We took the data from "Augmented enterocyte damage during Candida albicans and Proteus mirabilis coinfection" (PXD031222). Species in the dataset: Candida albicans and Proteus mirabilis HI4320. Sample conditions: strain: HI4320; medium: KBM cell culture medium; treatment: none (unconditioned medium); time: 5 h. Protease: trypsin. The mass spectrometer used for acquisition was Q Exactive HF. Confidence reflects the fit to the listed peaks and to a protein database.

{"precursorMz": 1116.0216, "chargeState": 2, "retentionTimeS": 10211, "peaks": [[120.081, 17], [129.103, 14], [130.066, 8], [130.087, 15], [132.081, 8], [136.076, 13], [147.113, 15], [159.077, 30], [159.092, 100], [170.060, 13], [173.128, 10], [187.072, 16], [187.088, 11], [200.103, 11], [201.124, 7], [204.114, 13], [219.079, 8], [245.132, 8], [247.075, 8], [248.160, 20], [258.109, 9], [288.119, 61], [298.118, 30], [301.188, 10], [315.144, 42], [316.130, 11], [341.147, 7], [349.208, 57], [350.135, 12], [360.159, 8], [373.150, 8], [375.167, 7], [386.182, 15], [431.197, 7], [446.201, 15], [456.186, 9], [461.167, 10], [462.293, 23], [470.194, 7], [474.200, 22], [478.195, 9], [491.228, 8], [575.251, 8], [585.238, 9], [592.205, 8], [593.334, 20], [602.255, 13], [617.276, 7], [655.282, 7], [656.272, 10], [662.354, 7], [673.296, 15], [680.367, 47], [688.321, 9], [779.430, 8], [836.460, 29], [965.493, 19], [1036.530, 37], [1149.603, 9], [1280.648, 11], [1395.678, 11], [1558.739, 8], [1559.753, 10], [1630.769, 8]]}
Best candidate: TGEWQAYDMIAEGVSMITTK - very strong
Chemical formula: C97H151N23O33S2
Precursor mass error: +0.0 ppm
Backbone bonds with an ion: 18 of 19
Source protein: Toluene tolerance protein (PMI3658, B4EXK8)
Location: 156-175
Taxon: Proteus mirabilis
Order taken from the database: T1-G2
What each peak is: 159.09 -> Imm-W, 288.12 -> b3, 349.21 -> y3, 680.37 -> y6, 315.14 -> WQ internal, 1036.53 -> y10, 298.12 -> EW-H2O internal, 159.08 -> b2, 836.46 -> y8, 462.29 -> y4, 474.20 -> b4, 248.16 -> y2, 593.33 -> y5, 965.49 -> y9, 187.07 -> GE internal, 147.11 -> y1, 446.20 -> a4, 673.30 -> b6, 130.09 -> y1-NH3, 386.18 -> WQA internal, 129.10 -> y1-H2O, 602.26 -> b5, 136.08 -> Imm-Y, 350.14 -> AYD internal, 1395.68 -> y13, 200.10 -> QA internal, 1280.65 -> y12, 316.13 -> EW internal, 1559.75 -> y14 M+1, 656.27 -> b6-NH3, 478.20 -> QAYD internal, 1149.60 -> y11, 258.11 -> AEG internal, 585.24 -> b5-NH3, 456.19 -> b4-H2O, 779.43 -> y7, 1558.74 -> y14, 219.08 -> SM internal, 245.13 -> MI internal, 247.08 -> DM internal, 360.16 -> DMI internal, 373.15 -> GEW internal, 431.20 -> DMIA internal, 655.28 -> b6-H2O, 662.35 -> y6-H2O, 375.17 -> GVSM internal